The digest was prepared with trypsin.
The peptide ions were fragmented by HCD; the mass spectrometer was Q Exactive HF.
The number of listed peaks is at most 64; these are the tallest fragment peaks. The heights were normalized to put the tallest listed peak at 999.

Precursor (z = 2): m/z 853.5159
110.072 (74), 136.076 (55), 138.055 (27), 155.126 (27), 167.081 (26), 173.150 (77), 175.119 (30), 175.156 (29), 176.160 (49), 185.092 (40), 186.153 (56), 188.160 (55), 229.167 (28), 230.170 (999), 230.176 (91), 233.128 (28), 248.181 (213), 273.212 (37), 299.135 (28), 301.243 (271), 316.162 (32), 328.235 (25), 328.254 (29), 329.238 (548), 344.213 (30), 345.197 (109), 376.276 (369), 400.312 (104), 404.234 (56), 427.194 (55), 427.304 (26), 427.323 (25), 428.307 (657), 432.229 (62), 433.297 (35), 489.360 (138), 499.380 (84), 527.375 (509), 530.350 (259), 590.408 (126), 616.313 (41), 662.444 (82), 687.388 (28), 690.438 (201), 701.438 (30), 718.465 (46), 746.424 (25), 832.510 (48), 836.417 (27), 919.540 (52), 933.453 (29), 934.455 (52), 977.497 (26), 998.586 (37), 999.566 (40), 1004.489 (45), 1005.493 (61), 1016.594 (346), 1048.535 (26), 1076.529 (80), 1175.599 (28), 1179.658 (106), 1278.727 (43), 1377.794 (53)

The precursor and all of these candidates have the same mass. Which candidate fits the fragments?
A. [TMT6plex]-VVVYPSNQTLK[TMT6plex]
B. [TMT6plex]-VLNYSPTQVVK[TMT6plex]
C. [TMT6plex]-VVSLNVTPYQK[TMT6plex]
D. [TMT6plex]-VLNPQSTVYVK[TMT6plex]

The answer is [TMT6plex]-VVVYPSNQTLK[TMT6plex], option A. Tally of matched b and y ions: 14 for A, 3 for B, 5 for C and 3 for D.

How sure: high
Fragment assignments: 136.08 is Y immonium | 167.08 is int(PS-H2O) | 185.09 is int(PS) | 230.17 is intact tag | 299.14 is int(PSN) | 301.24 is a1 | 329.24 is b1 | 376.28 is y1 | 400.31 is a2 | 427.19 is int(PSNQ) | 428.31 is b2 | 489.36 is y2 | 499.38 is a3 | 527.38 is b3 | 590.41 is y3 | 662.44 is a4 | 690.44 is b4 | 701.44 is y4-NH3 | 718.47 is y4 | 832.51 is y5 | 919.54 is y6 | 998.59 is y7-H2O | 999.57 is y7-NH3 | 1016.59 is y7 | 1179.66 is y8 | 1278.73 is y9 | 1377.79 is y10